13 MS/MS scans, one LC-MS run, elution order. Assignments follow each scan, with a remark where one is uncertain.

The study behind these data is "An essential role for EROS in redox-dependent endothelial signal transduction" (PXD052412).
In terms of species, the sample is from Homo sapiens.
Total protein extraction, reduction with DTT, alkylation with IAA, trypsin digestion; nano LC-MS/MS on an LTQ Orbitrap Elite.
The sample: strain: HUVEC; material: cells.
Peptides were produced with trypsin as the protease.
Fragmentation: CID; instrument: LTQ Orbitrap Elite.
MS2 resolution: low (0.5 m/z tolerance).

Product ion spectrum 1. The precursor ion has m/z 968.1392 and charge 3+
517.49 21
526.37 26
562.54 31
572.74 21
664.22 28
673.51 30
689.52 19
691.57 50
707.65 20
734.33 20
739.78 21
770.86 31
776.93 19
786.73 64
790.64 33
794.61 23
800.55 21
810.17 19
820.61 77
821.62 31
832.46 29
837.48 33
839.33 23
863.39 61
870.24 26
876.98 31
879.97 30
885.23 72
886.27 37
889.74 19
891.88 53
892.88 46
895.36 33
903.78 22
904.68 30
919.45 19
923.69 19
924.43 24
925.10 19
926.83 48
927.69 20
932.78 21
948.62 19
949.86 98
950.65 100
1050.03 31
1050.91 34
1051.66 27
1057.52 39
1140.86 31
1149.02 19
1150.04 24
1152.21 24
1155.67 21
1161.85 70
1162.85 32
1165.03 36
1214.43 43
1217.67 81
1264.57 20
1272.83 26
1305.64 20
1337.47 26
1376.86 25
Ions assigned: no assignments
Possible identities: not identified

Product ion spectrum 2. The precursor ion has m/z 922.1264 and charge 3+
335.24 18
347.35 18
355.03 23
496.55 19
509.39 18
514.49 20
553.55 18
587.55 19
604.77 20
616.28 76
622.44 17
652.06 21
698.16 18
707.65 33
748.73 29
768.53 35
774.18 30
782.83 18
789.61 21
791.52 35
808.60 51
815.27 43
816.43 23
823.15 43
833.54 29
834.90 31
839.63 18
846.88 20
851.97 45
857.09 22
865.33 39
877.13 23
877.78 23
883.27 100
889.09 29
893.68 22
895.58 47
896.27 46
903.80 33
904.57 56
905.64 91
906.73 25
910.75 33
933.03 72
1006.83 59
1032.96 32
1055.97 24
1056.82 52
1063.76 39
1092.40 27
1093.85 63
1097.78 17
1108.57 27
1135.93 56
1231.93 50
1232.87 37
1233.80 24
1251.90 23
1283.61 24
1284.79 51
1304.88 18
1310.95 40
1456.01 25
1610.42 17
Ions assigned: 347.35 = y3; 1063.76 = y10; 616.28 = y12++; 652.06 = y13++; 1055.97 = y20++; 1283.61 = y26++
Possible identities: {"AQGPAASAEEPKPVEAPAAN(deam)SDQTVTVK": "30%", "AQGPAASAEEPKPVEAPAANSDQ(deam)TVTVK": "20%"}

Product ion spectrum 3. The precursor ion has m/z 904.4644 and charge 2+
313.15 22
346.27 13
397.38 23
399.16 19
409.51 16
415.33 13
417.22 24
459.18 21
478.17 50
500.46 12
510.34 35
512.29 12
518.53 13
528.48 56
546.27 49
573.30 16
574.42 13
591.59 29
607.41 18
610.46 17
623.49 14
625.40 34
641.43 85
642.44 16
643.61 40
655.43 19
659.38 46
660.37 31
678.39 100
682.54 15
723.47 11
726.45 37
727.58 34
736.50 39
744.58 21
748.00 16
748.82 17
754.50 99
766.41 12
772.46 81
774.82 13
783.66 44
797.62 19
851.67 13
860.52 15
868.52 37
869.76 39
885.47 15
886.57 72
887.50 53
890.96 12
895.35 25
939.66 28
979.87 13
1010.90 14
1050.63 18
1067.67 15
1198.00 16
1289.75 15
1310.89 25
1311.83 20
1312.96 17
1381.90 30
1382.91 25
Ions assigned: 518.53 = y4; 655.43 = y5; 726.45 = y6; 797.62 = y7; 868.52 = y8; 939.66 = y9; 1067.67 = y10; 748.82 = y14++; 313.15 = b3; 869.76 = b8; 500.46 = y4-H2O; 1050.63 = y10-NH3; 409.51 = b4-NH3; 723.47 = b7-H2O
Possible identities: {"LQALAN(deam)EQAAAAHELEK": "40%", "LQ(deam)ALANEQAAAAHELEK": "25%", "LQALANEQAAAAHELEK as its M+1 isotope": "15%", "LQALANEQ(deam)AAAAHELEK": "10%"}

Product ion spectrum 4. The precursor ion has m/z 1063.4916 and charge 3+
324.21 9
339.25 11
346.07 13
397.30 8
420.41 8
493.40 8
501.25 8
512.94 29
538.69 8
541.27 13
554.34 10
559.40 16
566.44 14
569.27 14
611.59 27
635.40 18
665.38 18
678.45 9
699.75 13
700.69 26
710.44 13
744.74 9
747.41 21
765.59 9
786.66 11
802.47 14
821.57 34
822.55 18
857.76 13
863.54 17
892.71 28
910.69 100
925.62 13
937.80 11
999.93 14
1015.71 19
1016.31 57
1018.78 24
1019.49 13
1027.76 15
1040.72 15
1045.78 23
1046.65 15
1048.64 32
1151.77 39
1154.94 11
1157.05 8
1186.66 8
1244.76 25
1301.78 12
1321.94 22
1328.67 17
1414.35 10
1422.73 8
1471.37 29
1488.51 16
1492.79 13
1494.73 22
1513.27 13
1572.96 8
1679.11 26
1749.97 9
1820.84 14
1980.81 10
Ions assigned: 1492.79 = y14; 541.27 = y15+++; 910.69 = y17++; 1015.71 = y19++; 1151.77 = y22++; 1244.76 = y23++; 1301.78 = y24++; 569.27 = b5-NH3; 1422.73 = y26++ or b13-NH3
Possible identities: {"QTNNQNWGSQPIAQQPLQGGDHSGNYGYK as its M+1 isotope": "80%"}

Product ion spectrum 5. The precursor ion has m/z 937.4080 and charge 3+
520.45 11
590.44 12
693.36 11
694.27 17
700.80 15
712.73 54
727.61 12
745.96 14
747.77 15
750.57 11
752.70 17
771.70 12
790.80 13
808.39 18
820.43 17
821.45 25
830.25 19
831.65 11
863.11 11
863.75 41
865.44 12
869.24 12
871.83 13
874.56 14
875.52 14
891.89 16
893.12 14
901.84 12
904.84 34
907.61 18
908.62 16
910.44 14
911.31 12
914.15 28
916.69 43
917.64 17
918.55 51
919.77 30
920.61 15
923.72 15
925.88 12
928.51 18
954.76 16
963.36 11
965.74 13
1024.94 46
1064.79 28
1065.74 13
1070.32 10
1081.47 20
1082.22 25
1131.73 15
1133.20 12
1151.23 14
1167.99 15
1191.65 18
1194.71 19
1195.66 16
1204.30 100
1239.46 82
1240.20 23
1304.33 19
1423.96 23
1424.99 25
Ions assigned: 821.45 = y7; 918.55 = y8; 1024.94 = y18++; 1081.47 = y19++; 1204.30 = y22++; 1239.46 = y23++; 963.36 = b10; 694.27 = b14++; 1167.99 = b22++
Possible identities: {"M(ox)GQAGSTISNSHAQPFDFPDDN(deam)QNSK": "35%", "M(ox)GQAGSTISN(deam)SHAQPFDFPDDNQNSK": "15%", "M(ox)GQAGSTISNSHAQPFDFPDDNQN(deam)SK": "15%", "M(ox)GQAGSTISNSHAQ(deam)PFDFPDDNQNSK": "5%"}

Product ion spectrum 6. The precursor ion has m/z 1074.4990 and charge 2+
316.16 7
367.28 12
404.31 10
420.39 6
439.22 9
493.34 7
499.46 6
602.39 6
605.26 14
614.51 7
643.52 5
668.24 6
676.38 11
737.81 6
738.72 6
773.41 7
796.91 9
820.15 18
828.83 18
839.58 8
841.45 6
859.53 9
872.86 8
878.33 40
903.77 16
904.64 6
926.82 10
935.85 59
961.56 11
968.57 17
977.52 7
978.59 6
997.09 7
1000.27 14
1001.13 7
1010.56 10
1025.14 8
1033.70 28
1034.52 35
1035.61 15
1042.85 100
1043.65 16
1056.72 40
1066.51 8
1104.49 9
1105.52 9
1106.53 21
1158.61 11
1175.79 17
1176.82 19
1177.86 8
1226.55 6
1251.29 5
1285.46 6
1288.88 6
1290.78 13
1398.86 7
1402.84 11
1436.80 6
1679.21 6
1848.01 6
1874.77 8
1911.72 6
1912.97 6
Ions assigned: 605.26 = y5; 676.38 = y6; 839.58 = y7; 1033.70 = y9; 1104.49 = y10; 1175.79 = y11; 1288.88 = y12; 859.53 = b9; 1158.61 = y11-NH3; 841.45 = b9-H2O; 1290.78 = b14-H2O
Possible identities: {"SADESGQALLAAGHYASDEVR as its M+1 isotope": "60%"}

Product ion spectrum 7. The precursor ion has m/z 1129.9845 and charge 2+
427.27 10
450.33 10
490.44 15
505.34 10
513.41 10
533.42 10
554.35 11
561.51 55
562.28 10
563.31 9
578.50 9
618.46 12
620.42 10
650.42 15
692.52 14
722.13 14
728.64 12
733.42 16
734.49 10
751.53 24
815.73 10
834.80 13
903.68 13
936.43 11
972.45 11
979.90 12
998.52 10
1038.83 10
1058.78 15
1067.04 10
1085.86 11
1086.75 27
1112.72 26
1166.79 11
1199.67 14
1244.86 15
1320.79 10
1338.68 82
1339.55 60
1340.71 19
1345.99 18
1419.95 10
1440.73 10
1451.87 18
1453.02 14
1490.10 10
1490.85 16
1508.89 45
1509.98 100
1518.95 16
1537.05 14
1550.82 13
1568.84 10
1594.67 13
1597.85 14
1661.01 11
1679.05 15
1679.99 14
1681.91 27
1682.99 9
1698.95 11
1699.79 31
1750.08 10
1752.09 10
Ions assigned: 561.51 = y5; 692.52 = y6; 936.43 = y8; 1166.79 = y10; 1338.68 = y12; 1451.87 = y13; 1508.89 = y14; 1679.05 = y16; 1750.08 = y17; 1086.75 = y21++; 751.53 = b8; 1698.95 = b17; 1320.79 = y12-H2O; 1490.85 = y14-H2O; 1661.01 = y16-H2O; 620.42 = b7-H2O; 733.42 = b8-H2O; 903.68 = b10-H2O; 734.49 = b8-H2O M+1; 1339.55 = y12 M+1; 1453.02 = y13 M+1; 1679.99 = y16 M+1
Possible identities: {"SGYSDAGLGLGDETDEMPSTEK": "90%"}

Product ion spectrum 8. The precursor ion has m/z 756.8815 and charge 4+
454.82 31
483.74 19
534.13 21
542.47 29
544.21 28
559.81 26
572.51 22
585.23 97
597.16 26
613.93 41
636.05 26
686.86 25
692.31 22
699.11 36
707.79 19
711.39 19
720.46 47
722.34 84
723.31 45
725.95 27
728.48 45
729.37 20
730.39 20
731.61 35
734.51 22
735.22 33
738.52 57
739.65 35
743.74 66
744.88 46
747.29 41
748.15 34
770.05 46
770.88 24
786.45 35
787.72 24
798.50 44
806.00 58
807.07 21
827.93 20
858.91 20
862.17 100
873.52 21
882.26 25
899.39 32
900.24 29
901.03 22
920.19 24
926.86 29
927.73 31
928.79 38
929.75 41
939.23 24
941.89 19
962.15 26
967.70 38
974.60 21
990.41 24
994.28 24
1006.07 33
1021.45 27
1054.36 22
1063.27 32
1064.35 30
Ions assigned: 572.51 = y6; 806.00 = y16++; 926.86 = y18++; 1006.07 = y20++; 747.29 = y22+++; 786.45 = b8; 899.39 = b9; 743.74 = b15++; 928.79 = b19++; 994.28 = b20++; 711.39 = b7-H2O
Possible identities: {"RLEASDGGLDSAELAAELGMEHQ(deam)AVVGAVK": "75%"}

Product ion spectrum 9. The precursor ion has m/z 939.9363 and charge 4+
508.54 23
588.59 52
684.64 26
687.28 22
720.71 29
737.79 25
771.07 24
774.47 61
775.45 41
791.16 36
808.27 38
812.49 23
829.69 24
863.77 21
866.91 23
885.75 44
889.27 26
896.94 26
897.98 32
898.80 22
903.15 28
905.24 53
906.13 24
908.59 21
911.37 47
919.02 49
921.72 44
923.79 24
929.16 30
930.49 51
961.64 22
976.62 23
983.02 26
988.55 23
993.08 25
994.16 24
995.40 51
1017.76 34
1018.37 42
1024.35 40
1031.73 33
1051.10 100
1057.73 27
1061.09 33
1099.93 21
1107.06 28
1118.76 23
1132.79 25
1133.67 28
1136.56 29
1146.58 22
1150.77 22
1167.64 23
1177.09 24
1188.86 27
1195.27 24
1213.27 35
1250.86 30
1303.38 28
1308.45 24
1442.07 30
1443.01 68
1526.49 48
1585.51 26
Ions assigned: 588.59 = y5; 687.28 = y6; 774.47 = y7; 988.55 = y9; 908.59 = y16++; 1132.79 = b10; 885.75 = b15++; 1303.38 = b24++; 1442.07 = b26++; 1133.67 = y10-H2O
Possible identities: {"SVPEIHEQLVTYDEEGGGEMDTTSYDVSVLNSVR as its M+1 isotope": "85%", "SVPEIHEQ(deam)LVTYDEEGGGEMDTTSYDVSVLNSVR": "5%"}

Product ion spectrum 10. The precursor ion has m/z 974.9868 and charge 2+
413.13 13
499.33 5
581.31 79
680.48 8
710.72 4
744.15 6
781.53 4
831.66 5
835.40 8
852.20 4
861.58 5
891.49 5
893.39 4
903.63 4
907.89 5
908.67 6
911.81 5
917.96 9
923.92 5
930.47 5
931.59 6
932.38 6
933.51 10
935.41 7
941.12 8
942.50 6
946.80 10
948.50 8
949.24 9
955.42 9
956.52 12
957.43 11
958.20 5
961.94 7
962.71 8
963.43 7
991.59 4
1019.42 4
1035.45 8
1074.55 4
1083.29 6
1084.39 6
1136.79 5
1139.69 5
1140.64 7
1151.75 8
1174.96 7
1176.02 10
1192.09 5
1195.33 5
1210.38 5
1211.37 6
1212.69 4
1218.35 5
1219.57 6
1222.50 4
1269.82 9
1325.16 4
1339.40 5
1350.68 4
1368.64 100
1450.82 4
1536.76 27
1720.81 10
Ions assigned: 413.13 = y4; 581.31 = y6; 680.48 = y7; 781.53 = y8; 955.42 = y10; 1151.75 = y12; 1450.82 = y15; 499.33 = b4; 1269.82 = b12; 1368.64 = b13; 1536.76 = b15; 1720.81 = b17; 1350.68 = b13-H2O
Possible identities: {"QPSWDPSPVSSTVPAPSPL": "90%"}

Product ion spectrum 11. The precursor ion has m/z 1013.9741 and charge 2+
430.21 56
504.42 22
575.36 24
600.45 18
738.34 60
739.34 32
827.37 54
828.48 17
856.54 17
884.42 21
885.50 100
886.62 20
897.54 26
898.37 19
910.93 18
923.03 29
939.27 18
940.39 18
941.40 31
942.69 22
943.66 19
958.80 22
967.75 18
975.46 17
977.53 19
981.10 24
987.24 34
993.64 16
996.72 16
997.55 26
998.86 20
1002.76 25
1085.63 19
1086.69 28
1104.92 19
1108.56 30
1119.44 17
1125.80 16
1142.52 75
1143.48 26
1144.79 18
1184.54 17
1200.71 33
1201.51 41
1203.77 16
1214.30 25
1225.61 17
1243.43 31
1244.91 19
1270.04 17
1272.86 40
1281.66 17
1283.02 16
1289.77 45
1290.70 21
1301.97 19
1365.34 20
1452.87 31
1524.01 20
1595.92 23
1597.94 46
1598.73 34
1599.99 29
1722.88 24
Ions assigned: 504.42 = y5; 575.36 = y6; 738.34 = y7; 885.50 = y8; 1085.63 = y10; 1200.71 = y11; 1597.94 = y15; 430.21 = b4; 827.37 = b8; 942.69 = b9; 1142.52 = b11; 1289.77 = b12; 1452.87 = b13; 1722.88 = b16; 1281.66 = y12-H2O; 739.34 = y7 M+1; 828.48 = b8 M+1; 886.62 = y8 M+1; 1143.48 = b11 M+1; 1290.70 = b12 M+1
Possible identities: {"SNLDPSNVDSLFYAAQASQ": "99%"}

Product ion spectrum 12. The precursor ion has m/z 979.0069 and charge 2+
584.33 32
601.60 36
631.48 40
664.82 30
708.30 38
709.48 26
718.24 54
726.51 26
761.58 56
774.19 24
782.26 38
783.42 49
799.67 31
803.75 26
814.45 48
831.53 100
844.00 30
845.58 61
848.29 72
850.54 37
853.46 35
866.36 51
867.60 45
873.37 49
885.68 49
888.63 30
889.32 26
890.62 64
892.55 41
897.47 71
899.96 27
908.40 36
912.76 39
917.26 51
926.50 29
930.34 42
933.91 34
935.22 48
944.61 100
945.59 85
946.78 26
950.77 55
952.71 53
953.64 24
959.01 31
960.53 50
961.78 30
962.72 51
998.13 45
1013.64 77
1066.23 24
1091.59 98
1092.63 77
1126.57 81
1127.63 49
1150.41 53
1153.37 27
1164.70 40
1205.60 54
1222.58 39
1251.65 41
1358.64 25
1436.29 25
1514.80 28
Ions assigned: 708.30 = y7; 866.36 = y9; 1013.64 = y10; 1126.57 = y11; 718.24 = b7; 831.53 = b8; 944.61 = b9; 1091.59 = b10; 814.45 = b8-NH3; 926.50 = b9-H2O or b18++; 1092.63 = b10 M+1; 1127.63 = y11 M+1
Possible identities: {"KNAFASVILFGTNNSSSIS": "90%"}

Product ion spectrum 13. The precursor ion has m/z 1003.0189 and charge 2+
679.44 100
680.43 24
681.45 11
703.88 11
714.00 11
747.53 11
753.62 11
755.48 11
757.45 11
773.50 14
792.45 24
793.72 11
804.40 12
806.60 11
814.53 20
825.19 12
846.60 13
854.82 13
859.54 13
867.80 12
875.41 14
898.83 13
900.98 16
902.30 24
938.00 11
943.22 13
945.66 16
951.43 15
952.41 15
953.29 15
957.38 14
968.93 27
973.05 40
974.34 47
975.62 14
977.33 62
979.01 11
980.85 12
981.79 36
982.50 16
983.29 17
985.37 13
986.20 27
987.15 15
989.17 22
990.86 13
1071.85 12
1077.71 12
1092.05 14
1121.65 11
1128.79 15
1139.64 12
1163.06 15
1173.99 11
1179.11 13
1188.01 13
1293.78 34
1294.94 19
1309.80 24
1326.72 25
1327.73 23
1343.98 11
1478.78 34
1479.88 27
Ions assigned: 679.44 = y6; 792.45 = y7; 1121.65 = y10; 1293.78 = y12; 1478.78 = y14; 825.19 = y16++; 1326.72 = b13; 680.43 = y6 M+1; 1294.94 = y12 M+1; 1327.73 = b13 M+1; 1479.88 = y14 M+1
Possible identities: {"INEGIGQGDLSELPELHAL": "50%", "ALEEELENPLNVHRWR": "20%"}